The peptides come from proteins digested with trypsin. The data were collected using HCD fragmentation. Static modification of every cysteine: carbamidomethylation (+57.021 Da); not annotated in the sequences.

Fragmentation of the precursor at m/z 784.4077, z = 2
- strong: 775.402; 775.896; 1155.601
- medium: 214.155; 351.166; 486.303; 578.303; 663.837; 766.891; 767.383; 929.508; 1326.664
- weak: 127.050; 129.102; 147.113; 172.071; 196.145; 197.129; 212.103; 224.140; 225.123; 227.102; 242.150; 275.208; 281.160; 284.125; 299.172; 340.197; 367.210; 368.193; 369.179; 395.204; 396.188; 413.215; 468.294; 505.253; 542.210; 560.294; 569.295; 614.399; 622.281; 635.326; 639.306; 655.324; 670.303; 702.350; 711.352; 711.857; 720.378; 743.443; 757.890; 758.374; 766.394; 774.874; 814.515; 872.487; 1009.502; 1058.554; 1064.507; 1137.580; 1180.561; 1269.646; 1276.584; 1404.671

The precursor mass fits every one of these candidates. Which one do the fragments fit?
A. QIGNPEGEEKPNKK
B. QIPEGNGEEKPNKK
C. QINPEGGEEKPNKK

A
Matched b and y ion counts: 20 for A, 13 for B and 13 for C.

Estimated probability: 99%
Explained peaks: 129.102 y1-H2O, 147.113 y1, 172.071 internal GN, 212.103 internal NP, 214.155 a2, 224.140 b2-H2O, 225.123 b2-NH3, 227.102 internal PE, 242.150 b2, 275.208 y2, 281.160 b3-H2O, 284.125 internal PEG, 299.172 b3, 340.197 internal KPN, 395.204 b4-H2O, 396.188 b4-NH3, 413.215 b4, 468.294 y4-H2O, 486.303 y4, 542.210 internal PEGEE, 569.295 y10-H2O++, 578.303 y10++, 614.399 y5, 622.281 b6-NH3, 635.326 y11++, 639.306 b6, 655.324 y12-NH3++, 663.837 y12++, 670.303 internal PEGEEK, 702.350 b13-H2O++, 711.352 b13++, 711.857 b13++ iso1, 720.378 y13++, 743.443 y6, 775.402 prec-H2O++, 775.896 prec-NH3++, 872.487 y7, 929.508 y8, 1058.554 y9, 1064.507 b10-H2O, 1137.580 y10-H2O, 1155.601 y10, 1269.646 y11, 1276.584 b12-NH3, 1326.664 y12, 1404.671 b13-NH3